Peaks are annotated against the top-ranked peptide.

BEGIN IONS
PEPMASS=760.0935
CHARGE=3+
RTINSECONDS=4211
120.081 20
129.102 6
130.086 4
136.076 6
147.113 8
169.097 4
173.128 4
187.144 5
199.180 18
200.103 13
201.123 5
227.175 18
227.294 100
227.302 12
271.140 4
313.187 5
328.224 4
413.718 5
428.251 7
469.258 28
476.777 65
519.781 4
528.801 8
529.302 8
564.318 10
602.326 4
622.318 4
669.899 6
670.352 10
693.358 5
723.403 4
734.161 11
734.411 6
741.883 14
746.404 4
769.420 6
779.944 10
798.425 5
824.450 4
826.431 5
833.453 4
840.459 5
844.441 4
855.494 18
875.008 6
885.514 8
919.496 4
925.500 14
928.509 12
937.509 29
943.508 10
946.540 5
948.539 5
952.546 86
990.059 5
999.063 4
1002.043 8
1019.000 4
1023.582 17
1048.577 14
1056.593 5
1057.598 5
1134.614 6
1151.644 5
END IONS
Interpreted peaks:
mz,ion
147.113,y1 +K
855.494,y8
428.251,y8²⁺
952.546,y9 +P
476.777,y9²⁺
1023.582,y10 +A
1151.644,y11 +Q
227.175,b2 +LL
328.224,b3 +T
844.441,b8
943.508,b9 +V
1056.593,b10 +I
129.102,y1-H2O
130.086,y1-NH3
1134.614,y11-NH3
826.431,b8-H2O
925.500,b9-H2O
199.180,a2
271.140,internal AQA
313.187,internal IAQ
622.318,internal PPVAQE
1057.598,b10 isotope
Candidate: LLTESVNSVIAQAPPVAQEALK (confidence 0.90)
Mods: none
Monoisotopic mass: 2277.2580 Da
Intensity explained: 42%
Cleavages seen: 10 of 21
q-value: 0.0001
Protein match: Dystrophin (DMD, P11532)
Location: 1216-1237
Neutral mass: 2277.259 Da
Order taken from the database: E4-S8, P15-L21

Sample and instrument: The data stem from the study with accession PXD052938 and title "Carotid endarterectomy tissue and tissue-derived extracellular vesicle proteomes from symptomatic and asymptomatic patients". Sample source (organism): Homo sapiens. The digesting enzyme was trypsin. Setup: Orbitrap Exploris 480, HCD.